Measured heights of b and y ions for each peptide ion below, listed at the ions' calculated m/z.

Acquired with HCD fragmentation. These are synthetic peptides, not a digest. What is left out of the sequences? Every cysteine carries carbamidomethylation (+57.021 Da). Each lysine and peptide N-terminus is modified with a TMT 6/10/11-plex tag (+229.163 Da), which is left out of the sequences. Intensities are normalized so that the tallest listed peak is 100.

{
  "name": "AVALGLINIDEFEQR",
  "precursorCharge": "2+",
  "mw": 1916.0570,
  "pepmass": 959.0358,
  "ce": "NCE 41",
  "mass": [175.119, 301.207, 303.178, 400.276, 432.220, 471.313, 579.289, 584.397, 641.418, 708.331, 754.502, 823.358, 867.586, 936.442, 981.629, 1050.485, 1094.714, 1163.569, 1209.740, 1276.653, 1333.675, 1446.759, 1517.796, 1616.864],
  "ab": [35, 100, 54, 78, 5, 80, 23, 26, 57, 62, 40, 7, 13, 3, 10, 7, 1, 4, 2, 2, 10, 4, 4, 1],
  "ion": ["y1", "b1", "y2", "b2", "y3", "b3", "y4", "b4", "b5", "y5", "b6", "y6", "b7", "y7", "b8", "y8", "b9", "y9", "b10", "y10", "y11", "y12", "y13", "y14"]
}

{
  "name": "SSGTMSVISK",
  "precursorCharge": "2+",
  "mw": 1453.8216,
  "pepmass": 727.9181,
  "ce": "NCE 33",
  "mass": [317.202, 376.276, 404.234, 461.256, 463.308, 562.303, 576.392, 675.460, 693.344, 762.492, 780.376, 879.444, 893.533, 992.528, 1051.602, 1079.560, 1138.634],
  "ab": [54, 95, 34, 11, 100, 43, 77, 31, 31, 48, 63, 60, 29, 55, 28, 23, 31],
  "ion": ["b1", "y1", "b2", "b3", "y2", "b4", "y3", "y4", "b5", "y5", "b6", "b7", "y6", "b8", "y8", "b9", "y9"]
}

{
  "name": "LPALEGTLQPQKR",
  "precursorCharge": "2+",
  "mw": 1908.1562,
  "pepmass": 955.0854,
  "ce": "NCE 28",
  "mass": [175.119, 343.254, 440.307, 511.344, 550.343, 578.854, 624.428, 699.917, 753.471, 757.488, 783.962, 868.030, 885.547, 911.540, 998.631, 1024.624, 1099.678, 1152.683, 1156.700, 1285.743, 1398.827, 1469.864, 1566.917],
  "ab": [10, 82, 3, 9, 2, 4, 7, 2, 13, 19, 59, 4, 6, 7, 5, 3, 3, 11, 25, 13, 7, 5, 100],
  "ion": ["y1", "b1", "b2", "b3", "y7 2+", "y8 2+", "b4", "y10 2+", "b5", "y4", "y12 2+", "b12 2+", "y5", "b7", "y6", "b8", "y7", "b9", "y8", "y9", "y10", "y11", "y12"]
}

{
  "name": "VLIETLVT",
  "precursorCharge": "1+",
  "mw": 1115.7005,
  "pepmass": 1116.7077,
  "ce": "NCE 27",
  "mass": [329.239, 442.323, 555.407, 684.449, 785.497, 898.581, 997.649],
  "ab": [8, 14, 23, 31, 38, 75, 100],
  "ion": ["b1", "b2", "b3", "b4", "b5", "b6", "b7"]
}

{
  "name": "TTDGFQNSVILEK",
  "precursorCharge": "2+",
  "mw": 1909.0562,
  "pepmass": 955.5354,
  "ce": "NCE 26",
  "mass": [331.218, 376.276, 432.266, 505.318, 547.292, 604.314, 618.402, 731.486, 751.382, 830.555, 879.441, 917.587, 993.484, 1031.630, 1080.516, 1159.688, 1179.584, 1292.668, 1363.778, 1405.752, 1478.805, 1534.795, 1579.853],
  "ab": [15, 43, 9, 23, 100, 6, 30, 20, 11, 6, 11, 9, 6, 8, 6, 6, 10, 12, 33, 6, 4, 8, 4],
  "ion": ["b1", "y1", "b2", "y2", "b3", "b4", "y3", "y4", "b5", "y5", "b6", "y6", "b7", "y7", "b8", "y8", "b9", "b10", "y10", "b11", "y11", "b12", "y12"]
}

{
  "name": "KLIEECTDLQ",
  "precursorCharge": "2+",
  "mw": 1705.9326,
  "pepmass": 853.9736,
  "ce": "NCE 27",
  "mass": [147.076, 260.160, 476.235, 536.344, 587.428, 616.360, 666.883, 700.512, 724.397, 780.939, 813.596, 942.639, 1071.681, 1231.712, 1332.760, 1447.787, 1560.871],
  "ab": [9, 5, 1, 4, 3, 4, 7, 2, 100, 63, 3, 3, 2, 2, 1, 4, 2],
  "ion": ["y1", "y2", "y4", "b5 2+", "b1", "b6 2+", "b7 2+", "b2", "b8 2+", "b9 2+", "b3", "b4", "b5", "b6", "b7", "b8", "b9"]
}

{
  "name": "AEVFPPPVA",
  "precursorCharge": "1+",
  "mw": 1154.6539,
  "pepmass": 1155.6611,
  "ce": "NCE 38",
  "mass": [189.123, 286.176, 301.207, 383.229, 430.250, 480.282, 529.318, 676.387, 773.440],
  "ab": [2, 17, 13, 62, 100, 24, 69, 35, 5],
  "ion": ["y2", "y3", "b1", "y4", "b2", "y5", "b3", "b4", "b5"]
}

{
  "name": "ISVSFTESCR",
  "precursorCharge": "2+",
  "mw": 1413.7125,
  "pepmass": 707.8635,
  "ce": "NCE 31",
  "mass": [175.119, 343.254, 422.182, 430.286, 529.355, 616.387, 763.455, 799.340, 864.503, 886.372, 985.441, 993.545, 1072.473, 1080.578, 1240.608],
  "ab": [29, 67, 39, 16, 18, 16, 18, 7, 21, 24, 14, 45, 100, 17, 17],
  "ion": ["y1", "b1", "y3", "b2", "b3", "b4", "b5", "y6", "b6", "y7", "y8", "b7", "y9", "b8", "b9"]
}

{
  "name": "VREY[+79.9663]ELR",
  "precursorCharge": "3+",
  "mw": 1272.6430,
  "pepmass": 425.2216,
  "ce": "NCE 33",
  "mass": [175.119, 243.174, 288.203, 307.695, 329.239, 417.246, 429.210, 473.213, 493.731, 550.273, 660.275, 789.318, 986.455],
  "ab": [75, 28, 100, 12, 29, 26, 19, 11, 97, 31, 22, 11, 6],
  "ion": ["y1", "b2 2+", "y2", "b3 2+", "b1", "y3", "b4 2+", "y6 2+", "b5 2+", "b6 2+", "y4", "y5", "b5"]
}

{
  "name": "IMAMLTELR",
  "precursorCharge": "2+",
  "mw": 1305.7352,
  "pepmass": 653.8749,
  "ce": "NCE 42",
  "mass": [175.119, 288.203, 343.254, 417.246, 474.295, 518.293, 545.332, 631.377, 676.372, 762.418, 789.456, 833.455, 890.504, 964.495, 1019.547, 1132.631],
  "ab": [79, 100, 42, 3, 31, 5, 53, 5, 63, 6, 25, 11, 13, 25, 8, 4],
  "ion": ["y1", "y2", "b1", "y3", "b2", "y4", "b3", "y5", "b4", "y6", "b5", "y7", "b6", "y8", "b7", "b8"]
}

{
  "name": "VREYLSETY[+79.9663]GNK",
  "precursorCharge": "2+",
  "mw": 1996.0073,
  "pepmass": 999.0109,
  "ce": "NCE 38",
  "mass": [329.239, 376.276, 485.340, 490.319, 547.340, 614.382, 777.446, 790.370, 834.895, 890.530, 977.562, 1106.604, 1107.492, 1220.576],
  "ab": [16, 100, 28, 19, 32, 29, 14, 11, 14, 18, 11, 25, 16, 12],
  "ion": ["b1", "y1", "b2", "y2", "y3", "b3", "b4", "y4", "y11 2+", "b5", "b6", "b7", "y7", "y8"]
}

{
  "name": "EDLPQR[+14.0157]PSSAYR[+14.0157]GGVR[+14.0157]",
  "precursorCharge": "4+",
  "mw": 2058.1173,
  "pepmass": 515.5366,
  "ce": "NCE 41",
  "mass": [189.135, 288.203, 345.224, 359.213, 359.865, 402.246, 403.735, 447.251, 474.240, 490.767, 491.608, 491.780, 529.302, 539.294, 567.645, 587.324, 591.314, 627.338, 662.857, 744.388, 812.435],
  "ab": [43, 4, 3, 9, 3, 44, 3, 7, 100, 16, 5, 7, 52, 89, 6, 62, 6, 11, 16, 5, 13],
  "ion": ["y1", "y2", "y3", "b1", "y10 3+", "y4", "y7 2+", "y8 2+", "b2", "y9 2+", "y13 3+", "b6 2+", "y14 3+", "y10 2+", "y15 3+", "b3", "b14 3+", "b9 2+", "b10 2+", "b11 2+", "b5"]
}

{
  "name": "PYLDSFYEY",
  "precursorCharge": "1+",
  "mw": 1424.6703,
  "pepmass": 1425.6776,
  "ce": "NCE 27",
  "mass": [490.286, 603.370, 718.397, 805.429, 952.498, 1115.561, 1244.604],
  "ab": [22, 29, 99, 37, 73, 71, 100],
  "ion": ["b2", "b3", "b4", "b5", "b6", "b7", "b8"]
}